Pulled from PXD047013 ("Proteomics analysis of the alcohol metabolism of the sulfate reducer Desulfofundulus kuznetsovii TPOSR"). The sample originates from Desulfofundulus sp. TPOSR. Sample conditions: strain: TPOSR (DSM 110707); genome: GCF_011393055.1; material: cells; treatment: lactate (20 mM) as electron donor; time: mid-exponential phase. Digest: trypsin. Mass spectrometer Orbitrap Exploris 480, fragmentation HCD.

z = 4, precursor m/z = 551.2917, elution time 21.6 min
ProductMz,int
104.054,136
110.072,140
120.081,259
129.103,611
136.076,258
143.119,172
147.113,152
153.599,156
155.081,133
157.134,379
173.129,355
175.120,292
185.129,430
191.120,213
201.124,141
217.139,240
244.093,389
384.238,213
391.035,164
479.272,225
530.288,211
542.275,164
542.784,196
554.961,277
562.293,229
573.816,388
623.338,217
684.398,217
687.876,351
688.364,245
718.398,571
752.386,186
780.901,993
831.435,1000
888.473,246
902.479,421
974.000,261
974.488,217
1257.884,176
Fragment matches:
  157.134 a2
  175.120 y1
  185.129 b2
  244.093 internal-AGD
  573.816 y10++
  623.338 y11++
  687.876 y12++
  752.386 y13++
  780.901 y14++
  831.435 y15++
  974.000 y18++
Proposed sequence: IAAGDLTGEEVSVKTRDEVGR, fairly confident
PTMs: none; Molecular formula: C91H156N28O35; Error: +4.0 ppm; Share of listed intensity explained: 42%; Bond coverage: 9 of 20; Order not fixed by the main ion series: I1-A2, G4-L6, S12-G20